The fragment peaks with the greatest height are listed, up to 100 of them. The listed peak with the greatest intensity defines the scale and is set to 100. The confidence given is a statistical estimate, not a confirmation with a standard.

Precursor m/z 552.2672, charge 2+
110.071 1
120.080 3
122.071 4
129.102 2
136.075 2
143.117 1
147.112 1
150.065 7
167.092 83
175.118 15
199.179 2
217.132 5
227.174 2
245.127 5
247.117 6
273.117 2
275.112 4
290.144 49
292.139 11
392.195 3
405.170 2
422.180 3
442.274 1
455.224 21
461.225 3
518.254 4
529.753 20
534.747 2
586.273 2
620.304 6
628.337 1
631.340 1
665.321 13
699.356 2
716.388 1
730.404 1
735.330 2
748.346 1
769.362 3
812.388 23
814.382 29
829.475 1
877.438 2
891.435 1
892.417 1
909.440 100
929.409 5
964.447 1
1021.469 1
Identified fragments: immonium H 110.071; immonium F 120.080; a1+ 167.092; y1+ 175.118; internal PF-CO 217.132; internal PF 245.127; y2-NH3+ 273.117; y2+ 290.144; b2+ 292.139; internal PFF 392.195; y3+ 405.170; y7++ 455.224; y4+ 518.254; b4+ 586.273; internal PFFLD 620.304; y5+ 665.321; b5+ 699.356; internal PFFLDD 735.330; y6+ 812.388; b6+ 814.382; y7-H2O+ 891.435; y7-NH3+ 892.417; y7+ 909.440; b7+ 929.409
Call: (cam)-HPFFLDDR, 55%; H(cam)PFFLDDR, 35%
Taxon: Homo sapiens

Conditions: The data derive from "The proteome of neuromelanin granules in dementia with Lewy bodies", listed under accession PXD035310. Material from Homo sapiens was analysed. Protein digestion was performed with trypsin. Fragmentation: HCD; instrument: Orbitrap Fusion Lumos.